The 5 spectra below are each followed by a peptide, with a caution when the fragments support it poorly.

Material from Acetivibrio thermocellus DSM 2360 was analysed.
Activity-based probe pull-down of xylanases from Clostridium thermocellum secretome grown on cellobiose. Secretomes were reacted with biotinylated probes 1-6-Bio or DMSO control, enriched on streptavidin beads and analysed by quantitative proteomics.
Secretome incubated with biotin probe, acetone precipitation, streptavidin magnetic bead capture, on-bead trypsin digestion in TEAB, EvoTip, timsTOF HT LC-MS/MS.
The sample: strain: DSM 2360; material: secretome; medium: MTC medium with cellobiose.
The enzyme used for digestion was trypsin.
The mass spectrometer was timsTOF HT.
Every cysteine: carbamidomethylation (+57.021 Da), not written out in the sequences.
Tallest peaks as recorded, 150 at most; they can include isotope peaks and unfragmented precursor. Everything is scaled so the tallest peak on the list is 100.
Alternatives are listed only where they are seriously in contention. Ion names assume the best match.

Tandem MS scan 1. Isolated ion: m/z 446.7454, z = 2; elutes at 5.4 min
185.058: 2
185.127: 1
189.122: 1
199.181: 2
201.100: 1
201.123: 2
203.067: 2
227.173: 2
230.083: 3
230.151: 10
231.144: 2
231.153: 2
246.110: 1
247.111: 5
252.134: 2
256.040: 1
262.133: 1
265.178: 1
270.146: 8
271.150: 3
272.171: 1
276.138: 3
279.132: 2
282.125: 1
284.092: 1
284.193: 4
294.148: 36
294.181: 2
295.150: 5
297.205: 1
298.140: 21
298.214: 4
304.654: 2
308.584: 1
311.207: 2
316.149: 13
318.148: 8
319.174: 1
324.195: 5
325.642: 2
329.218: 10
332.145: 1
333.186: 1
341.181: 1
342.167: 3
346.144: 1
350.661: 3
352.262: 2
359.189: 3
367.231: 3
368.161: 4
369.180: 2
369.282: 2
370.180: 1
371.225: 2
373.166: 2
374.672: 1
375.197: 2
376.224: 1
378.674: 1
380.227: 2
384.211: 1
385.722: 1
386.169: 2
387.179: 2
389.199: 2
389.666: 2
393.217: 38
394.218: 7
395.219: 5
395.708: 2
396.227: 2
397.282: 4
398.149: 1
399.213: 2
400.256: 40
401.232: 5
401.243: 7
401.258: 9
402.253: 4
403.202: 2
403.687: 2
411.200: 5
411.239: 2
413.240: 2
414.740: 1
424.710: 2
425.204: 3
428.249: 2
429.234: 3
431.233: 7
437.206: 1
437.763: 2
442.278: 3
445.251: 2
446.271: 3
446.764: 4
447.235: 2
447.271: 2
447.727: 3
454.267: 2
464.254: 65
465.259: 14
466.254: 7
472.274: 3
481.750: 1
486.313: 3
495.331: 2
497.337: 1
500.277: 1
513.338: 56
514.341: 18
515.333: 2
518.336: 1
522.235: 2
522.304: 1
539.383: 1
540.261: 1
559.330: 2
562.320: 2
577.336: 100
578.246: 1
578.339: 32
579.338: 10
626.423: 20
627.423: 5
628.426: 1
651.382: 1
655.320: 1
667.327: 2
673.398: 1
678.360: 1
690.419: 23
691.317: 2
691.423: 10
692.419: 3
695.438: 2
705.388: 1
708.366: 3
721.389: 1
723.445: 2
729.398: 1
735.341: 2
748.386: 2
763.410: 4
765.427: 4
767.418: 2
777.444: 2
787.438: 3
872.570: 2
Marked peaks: 294.148 y(2) +M[+15.9949]K, 393.217 y(3) +V, 464.254 y(4) +A, 577.336 y(5) +L, 690.419 y(6) +L, 777.444 y(7) +S, 203.067 b(2) +DS, 316.149 b(3) +L, 429.234 b(4) +L, 500.277 b(5) +A, 230.151 y(2)-CH4SO, 276.138 y(2)-H2O, 329.218 y(3)-CH4SO, 400.256 y(4)-CH4SO, 513.338 y(5)-CH4SO, 626.423 y(6)-CH4SO, 673.398 y(6)-NH3, 380.227 y(7)-H2O²⁺, 185.058 b(2)-H2O, 298.140 b(3)-H2O, 472.274 a(5), 185.127 internal LA, 199.181 internal LL-CO, 201.123 internal SL, 227.173 internal LL, 247.111 internal VM[+15.9949], 298.214 internal LLA, 318.148 internal AVM[+15.9949], 397.282 internal LLAV, 431.233 internal LAVM[+15.9949], 231.153 y(2)-CH4SO isotope, 295.150 y(2) isotope, 394.218 y(3) isotope, 401.258 y(4)-CH4SO isotope, 465.259 y(4) isotope, 514.341 y(5)-CH4SO isotope, 578.339 y(5) isotope, 579.338 y(5) 2nd isotope, 627.423 y(6)-CH4SO isotope, 628.426 y(6)-CH4SO 2nd isotope, 691.423 y(6) isotope
Proposed peptide: DSLLAVM[+15.9949]K
Confidence in the match: near certain

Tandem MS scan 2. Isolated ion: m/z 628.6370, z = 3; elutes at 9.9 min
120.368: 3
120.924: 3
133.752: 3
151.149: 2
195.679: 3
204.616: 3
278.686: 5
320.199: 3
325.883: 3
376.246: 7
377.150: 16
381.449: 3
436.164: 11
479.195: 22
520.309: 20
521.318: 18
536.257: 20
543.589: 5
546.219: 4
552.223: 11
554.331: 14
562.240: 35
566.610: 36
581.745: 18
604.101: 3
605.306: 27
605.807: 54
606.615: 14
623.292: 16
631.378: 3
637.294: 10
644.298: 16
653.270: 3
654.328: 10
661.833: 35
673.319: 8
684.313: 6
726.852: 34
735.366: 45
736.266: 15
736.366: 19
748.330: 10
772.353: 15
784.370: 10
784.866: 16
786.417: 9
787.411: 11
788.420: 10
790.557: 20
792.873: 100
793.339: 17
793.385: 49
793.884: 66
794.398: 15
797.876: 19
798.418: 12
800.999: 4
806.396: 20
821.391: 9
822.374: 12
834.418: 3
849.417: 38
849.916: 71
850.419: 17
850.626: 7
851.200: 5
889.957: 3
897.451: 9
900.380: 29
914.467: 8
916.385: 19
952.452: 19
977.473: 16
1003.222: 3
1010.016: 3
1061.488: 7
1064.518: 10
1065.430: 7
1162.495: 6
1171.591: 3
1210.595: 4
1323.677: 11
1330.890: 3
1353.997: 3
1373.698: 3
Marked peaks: 520.309 y(4), 786.417 y(6) +HE, 914.467 y(7) +Q, 661.833 y(10)²⁺ +NFF, 735.366 y(11)²⁺ +F, 792.873 y(12)²⁺ +D, 849.417 y(13)²⁺ +I, 566.610 y(13)³⁺, 562.240 b(5), 897.451 y(7)-NH3, 726.852 y(11)-NH3²⁺, 784.370 y(12)-NH3²⁺, 784.866 y(12)-NH3²⁺ isotope, 849.916 y(13)²⁺ isotope, 850.419 y(13)²⁺ 2nd isotope
Proposed peptide: GEIDFNFFQHEPYLK
Confidence in the match: near certain

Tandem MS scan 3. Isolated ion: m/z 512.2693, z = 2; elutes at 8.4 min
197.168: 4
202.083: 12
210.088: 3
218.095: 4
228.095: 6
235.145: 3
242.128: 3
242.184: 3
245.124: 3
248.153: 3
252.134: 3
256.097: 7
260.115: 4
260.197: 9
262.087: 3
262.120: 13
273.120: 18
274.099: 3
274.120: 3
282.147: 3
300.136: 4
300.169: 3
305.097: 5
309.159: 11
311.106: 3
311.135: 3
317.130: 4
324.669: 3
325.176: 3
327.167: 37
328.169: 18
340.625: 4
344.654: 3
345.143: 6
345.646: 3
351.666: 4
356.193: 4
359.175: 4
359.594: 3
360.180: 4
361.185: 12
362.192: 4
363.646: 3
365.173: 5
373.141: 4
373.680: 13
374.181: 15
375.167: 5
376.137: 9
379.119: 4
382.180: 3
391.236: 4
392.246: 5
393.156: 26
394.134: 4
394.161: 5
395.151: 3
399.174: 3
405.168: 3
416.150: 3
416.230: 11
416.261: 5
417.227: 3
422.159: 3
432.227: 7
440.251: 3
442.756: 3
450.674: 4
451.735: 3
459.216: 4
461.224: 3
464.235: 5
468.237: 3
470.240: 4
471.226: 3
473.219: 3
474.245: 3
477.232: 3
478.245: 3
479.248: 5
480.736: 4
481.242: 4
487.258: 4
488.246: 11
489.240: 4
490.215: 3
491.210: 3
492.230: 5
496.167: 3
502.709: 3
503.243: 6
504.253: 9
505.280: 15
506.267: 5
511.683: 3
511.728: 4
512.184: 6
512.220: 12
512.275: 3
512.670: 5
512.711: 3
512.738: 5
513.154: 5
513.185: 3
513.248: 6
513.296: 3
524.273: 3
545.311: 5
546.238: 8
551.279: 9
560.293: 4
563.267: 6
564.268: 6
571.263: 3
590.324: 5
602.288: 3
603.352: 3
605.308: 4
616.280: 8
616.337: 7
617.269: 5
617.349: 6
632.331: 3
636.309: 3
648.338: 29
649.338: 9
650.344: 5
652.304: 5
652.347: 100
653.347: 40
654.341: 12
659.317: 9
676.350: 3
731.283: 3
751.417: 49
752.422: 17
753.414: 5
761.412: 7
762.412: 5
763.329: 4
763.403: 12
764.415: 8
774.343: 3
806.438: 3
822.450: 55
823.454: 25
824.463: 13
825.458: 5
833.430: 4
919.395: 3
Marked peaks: 260.197 y(2) +IK, 391.236 y(3) +M, 505.280 y(4) +N, 652.347 y(5) +F, 751.417 y(6) +V, 822.450 y(7) +A, 202.083 b(2) +SN, 273.120 b(3) +A, 242.184 y(2)-H2O, 488.246 y(4)-NH3, 256.097 b(3)-NH3, 616.280 b(6)-NH3, 245.124 a(3), 359.175 internal NMI, 361.185 internal VFN, 393.156 internal FNM, 432.227 internal NAVF, 492.230 internal VFNM, 362.192 internal VFN isotope, 394.161 internal FNM isotope, 653.347 y(5) isotope, 752.422 y(6) isotope, 823.454 y(7) isotope, 824.463 y(7) 2nd isotope
Proposed peptide: SNAVFNMIK
Confidence in the match: near certain

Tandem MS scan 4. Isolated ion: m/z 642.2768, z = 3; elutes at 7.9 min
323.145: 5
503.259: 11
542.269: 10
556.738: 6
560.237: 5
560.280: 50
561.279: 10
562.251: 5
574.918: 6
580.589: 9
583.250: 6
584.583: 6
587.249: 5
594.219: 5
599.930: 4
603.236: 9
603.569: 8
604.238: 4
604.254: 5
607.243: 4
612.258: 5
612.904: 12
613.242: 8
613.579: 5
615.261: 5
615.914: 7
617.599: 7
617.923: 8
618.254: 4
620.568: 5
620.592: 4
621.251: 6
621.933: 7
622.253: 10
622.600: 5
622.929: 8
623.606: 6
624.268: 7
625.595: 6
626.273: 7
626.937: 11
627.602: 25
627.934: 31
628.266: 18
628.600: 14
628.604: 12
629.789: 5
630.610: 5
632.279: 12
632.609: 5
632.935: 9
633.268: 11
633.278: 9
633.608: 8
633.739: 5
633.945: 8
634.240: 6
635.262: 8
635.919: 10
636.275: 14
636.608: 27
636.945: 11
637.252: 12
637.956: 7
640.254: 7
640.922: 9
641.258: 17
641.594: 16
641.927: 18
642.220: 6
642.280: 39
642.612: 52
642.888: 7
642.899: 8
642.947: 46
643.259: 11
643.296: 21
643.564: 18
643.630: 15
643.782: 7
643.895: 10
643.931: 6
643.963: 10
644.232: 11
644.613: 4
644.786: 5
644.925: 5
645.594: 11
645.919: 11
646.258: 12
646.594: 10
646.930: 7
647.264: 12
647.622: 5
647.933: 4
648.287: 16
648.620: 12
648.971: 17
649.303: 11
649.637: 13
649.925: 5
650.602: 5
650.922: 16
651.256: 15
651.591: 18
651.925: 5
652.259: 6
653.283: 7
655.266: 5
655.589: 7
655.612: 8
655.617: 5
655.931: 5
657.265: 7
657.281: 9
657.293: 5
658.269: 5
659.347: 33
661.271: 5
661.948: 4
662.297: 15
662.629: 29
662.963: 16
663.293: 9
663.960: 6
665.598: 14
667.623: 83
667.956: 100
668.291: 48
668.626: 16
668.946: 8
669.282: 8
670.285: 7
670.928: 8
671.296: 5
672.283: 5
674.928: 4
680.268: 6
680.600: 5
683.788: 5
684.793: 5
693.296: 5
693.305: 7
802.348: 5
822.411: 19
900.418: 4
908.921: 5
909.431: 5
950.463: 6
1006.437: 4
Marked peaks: -
Proposed peptide: no confident match

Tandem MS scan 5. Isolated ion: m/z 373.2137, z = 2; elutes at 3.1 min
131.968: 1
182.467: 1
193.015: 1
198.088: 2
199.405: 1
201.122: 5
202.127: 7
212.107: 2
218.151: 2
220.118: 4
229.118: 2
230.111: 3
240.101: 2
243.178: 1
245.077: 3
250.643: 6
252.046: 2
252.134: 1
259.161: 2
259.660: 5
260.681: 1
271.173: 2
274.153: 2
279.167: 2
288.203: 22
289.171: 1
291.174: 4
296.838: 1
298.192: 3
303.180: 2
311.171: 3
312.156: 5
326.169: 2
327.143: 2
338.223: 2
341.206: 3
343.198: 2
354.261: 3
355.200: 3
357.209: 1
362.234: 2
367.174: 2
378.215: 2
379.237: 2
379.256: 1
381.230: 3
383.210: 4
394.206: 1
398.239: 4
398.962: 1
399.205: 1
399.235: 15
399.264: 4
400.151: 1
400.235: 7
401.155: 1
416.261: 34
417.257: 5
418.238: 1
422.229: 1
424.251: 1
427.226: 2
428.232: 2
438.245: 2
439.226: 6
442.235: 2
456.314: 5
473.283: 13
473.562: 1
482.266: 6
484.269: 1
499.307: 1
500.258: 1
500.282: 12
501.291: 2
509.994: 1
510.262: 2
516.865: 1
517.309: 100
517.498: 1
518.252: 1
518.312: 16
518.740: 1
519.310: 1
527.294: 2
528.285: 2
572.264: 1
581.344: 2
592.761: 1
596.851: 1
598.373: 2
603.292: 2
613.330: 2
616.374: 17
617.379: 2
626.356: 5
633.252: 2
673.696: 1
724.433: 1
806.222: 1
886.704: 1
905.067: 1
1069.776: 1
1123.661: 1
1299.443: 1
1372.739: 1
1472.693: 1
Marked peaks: -
Proposed peptide: no peptide assigned